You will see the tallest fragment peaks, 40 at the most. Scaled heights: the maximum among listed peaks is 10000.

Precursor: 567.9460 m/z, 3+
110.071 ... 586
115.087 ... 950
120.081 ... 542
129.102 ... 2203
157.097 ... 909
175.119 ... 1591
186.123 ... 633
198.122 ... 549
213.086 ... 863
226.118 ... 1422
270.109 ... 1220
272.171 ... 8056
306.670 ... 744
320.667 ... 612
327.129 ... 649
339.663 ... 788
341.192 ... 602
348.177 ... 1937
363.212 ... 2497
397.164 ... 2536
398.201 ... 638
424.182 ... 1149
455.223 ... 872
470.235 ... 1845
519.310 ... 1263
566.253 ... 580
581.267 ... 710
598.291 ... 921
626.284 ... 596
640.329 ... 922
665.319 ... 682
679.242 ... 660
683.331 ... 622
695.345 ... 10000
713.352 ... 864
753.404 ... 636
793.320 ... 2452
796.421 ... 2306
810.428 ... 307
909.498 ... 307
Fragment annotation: 175.119 = y1 +R; 272.171 = y2 +P; 793.320 = y6; 397.164 = y6 2+; 157.097 = b2 +VG; 683.331 = b7; 796.421 = b8 +L; 909.498 = b9 +I; 341.192 = y3-H3PO4; 470.235 = y4-H3PO4; 598.291 = y5-H3PO4; 679.242 = y5-NH3; 695.345 = y6-H3PO4; 348.177 = y6-H3PO4 2+; 566.253 = y9-NH3 2+; 665.319 = b7-H2O; 129.102 = a2; 186.123 = internal-GK; 198.122 = internal-PQ-CO; 213.086 = internal-PD; 226.118 = internal-PQ; 270.109 = internal-GPD; 327.129 = internal-GPDG; 398.201 = internal-PDGK; 640.329 = internal-PDGKEL
Peptide call: VGPDGKELIPQES(ph)PR (high)
Mods: phosphorylation on S13 | Elemental formula: C70H117N20O27P | Share of listed intensity explained: 77% | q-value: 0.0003 | Taxon: Homo sapiens | Precursor neutral mass: 1700.816 Da | Stretches of unproven order: V1-G2, P3-E7, P10-S13

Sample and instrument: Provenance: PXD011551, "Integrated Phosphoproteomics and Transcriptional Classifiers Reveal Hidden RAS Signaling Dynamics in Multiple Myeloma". Sample source (organism): Homo sapiens. Sample details: health: multiple myeloma; strain: AMO-1; extract: phosphopeptide enrichment (Fe3+-IMAC). Protease used: trypsin. Fragmentation was carried out by HCD, with Q Exactive Plus as the instrument.